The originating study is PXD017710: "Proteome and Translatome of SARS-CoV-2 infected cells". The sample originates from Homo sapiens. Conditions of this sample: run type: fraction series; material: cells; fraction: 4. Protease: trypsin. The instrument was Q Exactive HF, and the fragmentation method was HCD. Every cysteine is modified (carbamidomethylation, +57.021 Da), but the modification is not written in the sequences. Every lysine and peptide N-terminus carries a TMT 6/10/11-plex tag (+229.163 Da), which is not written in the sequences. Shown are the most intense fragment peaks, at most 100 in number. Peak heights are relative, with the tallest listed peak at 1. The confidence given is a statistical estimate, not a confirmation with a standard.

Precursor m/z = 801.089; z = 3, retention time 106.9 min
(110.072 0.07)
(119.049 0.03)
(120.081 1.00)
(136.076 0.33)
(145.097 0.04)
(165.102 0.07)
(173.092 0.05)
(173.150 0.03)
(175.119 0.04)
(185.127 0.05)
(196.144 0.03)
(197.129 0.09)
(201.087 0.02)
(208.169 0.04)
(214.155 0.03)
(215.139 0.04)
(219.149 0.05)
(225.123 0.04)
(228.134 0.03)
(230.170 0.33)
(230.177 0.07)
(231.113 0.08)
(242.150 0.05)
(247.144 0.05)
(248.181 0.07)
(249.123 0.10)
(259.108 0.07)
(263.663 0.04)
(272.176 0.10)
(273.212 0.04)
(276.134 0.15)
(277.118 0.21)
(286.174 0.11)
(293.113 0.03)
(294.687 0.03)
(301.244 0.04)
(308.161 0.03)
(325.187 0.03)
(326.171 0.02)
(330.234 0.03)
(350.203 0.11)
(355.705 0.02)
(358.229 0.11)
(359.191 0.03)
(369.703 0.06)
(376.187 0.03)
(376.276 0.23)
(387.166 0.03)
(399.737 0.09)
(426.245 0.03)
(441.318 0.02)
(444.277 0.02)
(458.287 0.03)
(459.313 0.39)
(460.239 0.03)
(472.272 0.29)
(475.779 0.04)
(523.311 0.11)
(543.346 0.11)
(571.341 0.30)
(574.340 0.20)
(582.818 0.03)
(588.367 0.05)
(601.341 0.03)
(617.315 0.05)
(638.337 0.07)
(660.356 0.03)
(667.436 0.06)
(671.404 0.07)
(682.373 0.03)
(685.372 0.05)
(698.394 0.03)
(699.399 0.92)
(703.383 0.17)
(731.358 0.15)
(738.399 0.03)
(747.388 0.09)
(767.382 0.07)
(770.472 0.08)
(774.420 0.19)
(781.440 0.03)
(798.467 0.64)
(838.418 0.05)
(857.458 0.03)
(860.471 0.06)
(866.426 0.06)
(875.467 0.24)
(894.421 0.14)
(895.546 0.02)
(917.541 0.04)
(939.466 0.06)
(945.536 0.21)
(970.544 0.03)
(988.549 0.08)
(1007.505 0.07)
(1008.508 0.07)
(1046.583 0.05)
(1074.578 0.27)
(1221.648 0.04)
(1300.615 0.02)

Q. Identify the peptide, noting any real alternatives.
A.
1. QNVQVFEFQLTAEDM[Oxidation]K, 0.99

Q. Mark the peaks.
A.
120.08  immonium F
145.10  internal-TA-CO
173.09  internal-TA
197.13  internal-LT-H2O
201.09  internal-AE
214.16  internal-QL-CO
215.14  internal-LT
219.15  internal-VF-CO
228.13  internal-VQ
230.17  whole tag
242.15  internal-QL
247.14  internal-VF
249.12  internal-FE-CO
259.11  internal-FE-H2O
276.13  internal-FQ
277.12  internal-FE
286.17  internal-LTA
330.23  a1+
358.23  b1+
376.19  internal-VFE
376.28  y1+
444.28  a2+
459.31  y2-CH4SO+
472.27  b2+
523.31  y2+
543.35  a3+
571.34  b3+
574.34  y3-CH4SO+
638.34  y3+
671.40  a4+
682.37  b4-NH3+
699.40  b4+
703.38  y4-CH4SO+
767.38  y4+
770.47  a5+
774.42  y5-CH4SO+
781.44  b5-NH3+
798.47  b5+
838.42  y5+
875.47  y6-CH4SO+
917.54  a6+
939.47  y6+
945.54  b6+
988.55  y7-CH4SO+
1046.58  a7+
1074.58  b7+
1221.65  b8+

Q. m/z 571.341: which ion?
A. m/z 571.341 corresponds to b3+, i.e. the first 3 residues (QNV), charge 1+.